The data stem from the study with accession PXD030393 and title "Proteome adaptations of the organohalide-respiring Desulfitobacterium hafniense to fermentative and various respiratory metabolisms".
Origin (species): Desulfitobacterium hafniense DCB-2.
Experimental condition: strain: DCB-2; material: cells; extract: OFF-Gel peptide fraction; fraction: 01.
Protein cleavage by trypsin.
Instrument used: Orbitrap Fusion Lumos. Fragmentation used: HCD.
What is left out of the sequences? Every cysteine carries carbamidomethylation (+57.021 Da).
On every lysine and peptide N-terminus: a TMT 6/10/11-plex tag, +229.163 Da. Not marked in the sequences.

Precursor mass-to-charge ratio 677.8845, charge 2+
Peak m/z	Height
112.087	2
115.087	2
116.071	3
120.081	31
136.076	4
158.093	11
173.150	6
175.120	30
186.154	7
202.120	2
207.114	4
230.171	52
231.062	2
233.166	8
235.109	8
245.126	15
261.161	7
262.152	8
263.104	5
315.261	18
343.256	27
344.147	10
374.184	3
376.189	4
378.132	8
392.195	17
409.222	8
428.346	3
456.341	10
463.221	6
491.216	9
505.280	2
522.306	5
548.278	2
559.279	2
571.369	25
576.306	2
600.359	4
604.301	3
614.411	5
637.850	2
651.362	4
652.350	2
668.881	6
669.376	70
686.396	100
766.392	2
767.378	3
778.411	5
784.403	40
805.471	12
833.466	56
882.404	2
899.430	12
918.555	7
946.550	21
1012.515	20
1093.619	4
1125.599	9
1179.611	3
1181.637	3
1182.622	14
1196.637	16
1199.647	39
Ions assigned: 175.120: y1 +R, 262.152: y2 +S, 409.222: y3 +F, 522.306: y4 +I, 669.376: y5 +F, 784.403: y6 +D, 899.430: y7 +D, 1012.515: y8 +I, 343.256: b1 +L, 456.341: b2 +I, 571.369: b3 +D, 686.396: b4 +D, 833.466: b5 +F, 946.550: b6 +I, 1093.619: b7 +F, 158.093: y1-NH3, 245.126: y2-NH3, 392.195: y3-NH3, 505.280: y4-NH3, 651.362: y5-H2O, 652.350: y5-NH3, 766.392: y6-H2O, 767.378: y6-NH3, 882.404: y7-NH3, 315.261: a1, 428.346: a2, 805.471: a5, 918.555: a6, 668.881: precursor-H2O²⁺, 207.114: FS-CO internal, 231.062: DD internal, 233.166: FI-CO internal, 235.109: FS internal, 261.161: FI internal, 263.104: DF internal, 344.147: IDD internal, 376.189: DFI internal, 378.132: DDF internal, 491.216: IDDF internal, 112.087: imm R-NH3, 120.081: imm F, 230.171: cleaved tag
Putative IDs:
#1 LIDDFIFSR	0.99
Modified residues: only the fixed ones
Molecular formula: C61[13C]4H100N13[15N]O17
Precursor error: +3.6 ppm
Source protein: Sulfite reductase, dissimilatory-type beta subunit (Dhaf_0253, B8G0Q2)
Residues: 333-341
Organism: Desulfitobacterium hafniense